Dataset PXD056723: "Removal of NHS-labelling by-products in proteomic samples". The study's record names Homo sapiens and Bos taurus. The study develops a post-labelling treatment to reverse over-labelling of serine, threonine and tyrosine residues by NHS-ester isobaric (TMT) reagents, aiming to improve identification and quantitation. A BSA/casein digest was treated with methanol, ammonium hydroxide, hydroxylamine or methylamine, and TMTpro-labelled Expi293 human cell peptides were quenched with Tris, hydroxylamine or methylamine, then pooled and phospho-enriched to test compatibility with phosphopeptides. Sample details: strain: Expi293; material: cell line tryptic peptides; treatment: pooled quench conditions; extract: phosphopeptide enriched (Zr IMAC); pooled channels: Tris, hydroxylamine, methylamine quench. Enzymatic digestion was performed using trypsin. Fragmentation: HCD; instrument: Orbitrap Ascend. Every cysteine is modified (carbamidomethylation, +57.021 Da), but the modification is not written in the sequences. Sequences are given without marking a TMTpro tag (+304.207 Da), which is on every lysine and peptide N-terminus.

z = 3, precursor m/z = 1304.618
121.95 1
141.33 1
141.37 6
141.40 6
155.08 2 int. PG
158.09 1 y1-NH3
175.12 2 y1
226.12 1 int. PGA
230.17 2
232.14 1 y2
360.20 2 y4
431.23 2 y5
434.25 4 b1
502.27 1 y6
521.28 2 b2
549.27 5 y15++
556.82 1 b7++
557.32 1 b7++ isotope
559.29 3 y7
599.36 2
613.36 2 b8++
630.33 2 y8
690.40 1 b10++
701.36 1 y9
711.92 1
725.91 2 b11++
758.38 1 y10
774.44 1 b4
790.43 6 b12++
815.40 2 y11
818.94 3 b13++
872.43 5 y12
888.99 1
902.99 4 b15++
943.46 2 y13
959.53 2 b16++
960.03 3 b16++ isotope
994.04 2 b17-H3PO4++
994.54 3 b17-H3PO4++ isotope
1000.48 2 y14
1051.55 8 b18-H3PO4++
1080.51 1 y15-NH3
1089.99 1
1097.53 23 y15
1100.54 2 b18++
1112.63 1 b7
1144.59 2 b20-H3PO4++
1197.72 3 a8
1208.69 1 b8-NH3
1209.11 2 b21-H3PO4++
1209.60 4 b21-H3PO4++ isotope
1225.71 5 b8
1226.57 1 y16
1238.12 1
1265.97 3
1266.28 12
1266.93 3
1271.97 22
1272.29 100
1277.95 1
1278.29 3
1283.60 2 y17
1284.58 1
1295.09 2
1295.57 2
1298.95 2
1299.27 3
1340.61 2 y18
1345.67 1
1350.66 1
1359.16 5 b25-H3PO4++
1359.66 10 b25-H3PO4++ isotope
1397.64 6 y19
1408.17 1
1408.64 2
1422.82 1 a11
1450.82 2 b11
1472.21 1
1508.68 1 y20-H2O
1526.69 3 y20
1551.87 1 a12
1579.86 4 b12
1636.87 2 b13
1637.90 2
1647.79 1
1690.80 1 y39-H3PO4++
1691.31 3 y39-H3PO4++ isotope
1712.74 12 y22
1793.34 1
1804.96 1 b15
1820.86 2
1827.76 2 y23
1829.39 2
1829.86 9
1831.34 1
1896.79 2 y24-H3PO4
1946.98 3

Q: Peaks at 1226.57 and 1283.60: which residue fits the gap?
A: Spacing 57.03 -> glycine (G), residue mass 57.02.

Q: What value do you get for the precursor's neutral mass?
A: 3910.832 Da; that is (m/z − 1.00728) times 3.

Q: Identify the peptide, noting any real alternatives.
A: ESPRPLQLPGAEGPAIS(ph)DGEEGGGEPGAGGGAAGAAGAGR, confident, 99%

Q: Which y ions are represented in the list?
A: y1, y2, y4, y5, y6, y7, y8, y9, y10, y11, y12, y13, y14, y15, y16, y17, y18, y19, y20, y22 and y23.

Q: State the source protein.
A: La-related protein 1 (LARP1, Q6PKG0, Homo sapiens), residues 74 to 113.

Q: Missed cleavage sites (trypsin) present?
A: Missed sites: 0.

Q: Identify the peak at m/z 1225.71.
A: Ion b8 is the peak at m/z 1225.71: the first 8 residues (ESPRPLQL), charge 1+.